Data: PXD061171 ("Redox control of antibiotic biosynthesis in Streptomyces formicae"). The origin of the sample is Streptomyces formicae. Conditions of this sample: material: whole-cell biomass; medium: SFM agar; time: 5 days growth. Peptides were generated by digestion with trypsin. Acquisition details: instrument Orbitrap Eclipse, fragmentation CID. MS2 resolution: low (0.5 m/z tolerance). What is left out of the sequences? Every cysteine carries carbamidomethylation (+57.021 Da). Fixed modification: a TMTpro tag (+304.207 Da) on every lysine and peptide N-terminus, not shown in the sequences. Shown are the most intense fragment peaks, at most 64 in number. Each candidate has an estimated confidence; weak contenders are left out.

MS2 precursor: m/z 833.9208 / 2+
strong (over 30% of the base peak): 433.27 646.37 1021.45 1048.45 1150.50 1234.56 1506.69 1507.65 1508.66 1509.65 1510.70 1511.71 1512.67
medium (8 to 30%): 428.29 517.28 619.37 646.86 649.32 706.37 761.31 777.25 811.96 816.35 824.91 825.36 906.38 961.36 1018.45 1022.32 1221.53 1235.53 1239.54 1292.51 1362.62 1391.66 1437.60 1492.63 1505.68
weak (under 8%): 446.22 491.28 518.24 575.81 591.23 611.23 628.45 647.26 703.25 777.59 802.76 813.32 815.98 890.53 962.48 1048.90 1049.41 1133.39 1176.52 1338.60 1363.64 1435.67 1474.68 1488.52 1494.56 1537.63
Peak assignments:
446.22 → y4
517.28 → y5 +A
646.37 → y6 +E
761.31 → y7 +D
890.53 → y8 +E
961.36 → y9 +A
1048.45 → y10 +S
1234.56 → y11 +W
433.27 → b1 +Q
619.37 → b2 +W
706.37 → b3 +S
777.25 → b4 +A
906.38 → b5 +E
1021.45 → b6 +D
1150.50 → b7 +E
1221.53 → b8 +A
1292.51 → b9 +A
1391.66 → b10 +V
1492.63 → b11 +T
428.29 → y4-18
628.45 → y6-18
1133.39 → b7-17
1474.68 → b11-18
591.23 → a2
824.91 → precursor-18^2+
518.24 → y5 isotope
962.48 → y9 isotope
1022.32 → b6 isotope
1235.53 → y11 isotope
Proposed peptide: QWSAEDEAAVTR
Estimated probability: 0.99
Alternatives: none in contention
Precursor error: -0.8 ppm
Explained intensity: 52%
Cleavages seen: 11 of 11
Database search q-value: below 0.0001
Protein: ABC-type cobalamin/Fe3+-siderophores transport system, ATPase component (KY5_3420c, A0A291QA50)
Organism: Streptomyces formicae